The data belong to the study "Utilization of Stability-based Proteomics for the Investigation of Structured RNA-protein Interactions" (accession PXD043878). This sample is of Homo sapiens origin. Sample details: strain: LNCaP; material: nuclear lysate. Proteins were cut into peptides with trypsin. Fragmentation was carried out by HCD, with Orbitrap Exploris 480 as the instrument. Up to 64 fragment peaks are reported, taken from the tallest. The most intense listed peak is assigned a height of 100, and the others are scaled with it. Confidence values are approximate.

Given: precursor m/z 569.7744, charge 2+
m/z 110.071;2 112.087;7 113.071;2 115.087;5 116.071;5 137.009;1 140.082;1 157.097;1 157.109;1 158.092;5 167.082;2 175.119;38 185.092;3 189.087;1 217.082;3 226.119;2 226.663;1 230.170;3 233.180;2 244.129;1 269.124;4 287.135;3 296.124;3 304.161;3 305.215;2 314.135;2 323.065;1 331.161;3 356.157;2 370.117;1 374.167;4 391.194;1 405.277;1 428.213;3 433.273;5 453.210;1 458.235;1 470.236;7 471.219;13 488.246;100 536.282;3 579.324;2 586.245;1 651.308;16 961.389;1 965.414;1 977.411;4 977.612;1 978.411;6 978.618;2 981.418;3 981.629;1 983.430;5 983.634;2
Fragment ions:
m/z 112.087: R-NH3 immonium
m/z 157.097: PS-CO internal
m/z 157.109: y1-H2O
m/z 158.092: y1-NH3
m/z 167.082: PS-H2O internal
m/z 175.119: y1
m/z 185.092: PS internal
m/z 189.087: SE-CO internal
m/z 217.082: SE internal
m/z 287.135: y2-NH3
m/z 296.124: PSE-H2O internal
m/z 304.161: y2
m/z 305.215: tag ion
m/z 314.135: PSE internal
m/z 374.167: y3-NH3
m/z 391.194: y3
m/z 405.277: a1
m/z 433.273: b1
m/z 470.236: y4-H2O
m/z 471.219: y4-NH3
m/z 488.246: y4
m/z 536.282: b2
m/z 586.245: y5-NH3
m/z 651.308: b3
Best candidate: [+304.2071]-QCDPSER - high
PTMs: a TMTpro tag on the N-terminus
Formula: C39[13C]7H76N12[15N]2O17S
Precursor mass error: -5.8 ppm
Protein's organism: Homo sapiens
Measured neutral mass: 1137.534 Da
Stretches of unproven order: none